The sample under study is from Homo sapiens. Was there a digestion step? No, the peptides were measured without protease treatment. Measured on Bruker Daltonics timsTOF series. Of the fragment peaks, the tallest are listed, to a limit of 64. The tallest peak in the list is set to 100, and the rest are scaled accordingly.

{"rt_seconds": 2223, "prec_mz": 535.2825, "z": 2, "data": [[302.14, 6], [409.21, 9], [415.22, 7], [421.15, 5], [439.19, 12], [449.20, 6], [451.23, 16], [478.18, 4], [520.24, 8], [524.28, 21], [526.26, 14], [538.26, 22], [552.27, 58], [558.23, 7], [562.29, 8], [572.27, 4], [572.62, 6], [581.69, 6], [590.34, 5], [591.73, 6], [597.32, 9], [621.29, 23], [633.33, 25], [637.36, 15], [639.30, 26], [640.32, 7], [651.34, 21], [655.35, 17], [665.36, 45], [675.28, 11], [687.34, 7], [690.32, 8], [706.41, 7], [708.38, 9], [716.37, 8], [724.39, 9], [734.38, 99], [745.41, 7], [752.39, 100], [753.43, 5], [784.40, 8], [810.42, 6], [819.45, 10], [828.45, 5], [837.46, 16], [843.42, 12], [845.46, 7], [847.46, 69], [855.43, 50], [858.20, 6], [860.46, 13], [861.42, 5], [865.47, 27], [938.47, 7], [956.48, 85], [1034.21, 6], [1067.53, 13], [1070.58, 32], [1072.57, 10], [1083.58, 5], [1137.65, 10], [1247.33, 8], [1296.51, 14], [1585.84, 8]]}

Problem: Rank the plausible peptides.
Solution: ITAEHISIW
Assignment confidence: confident

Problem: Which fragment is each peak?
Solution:
m/z 655.35: y5
m/z 784.40: y6
m/z 855.43: y7
m/z 956.48: y8
m/z 415.22: b4
m/z 552.27: b5
m/z 665.36: b6
m/z 752.39: b7
m/z 865.47: b8
m/z 734.38: b7-H2O
m/z 847.46: b8-H2O
m/z 524.28: a5
m/z 637.36: a6
m/z 724.39: a7
m/z 439.19: int(TAEH)
m/z 451.23: int(AEHI)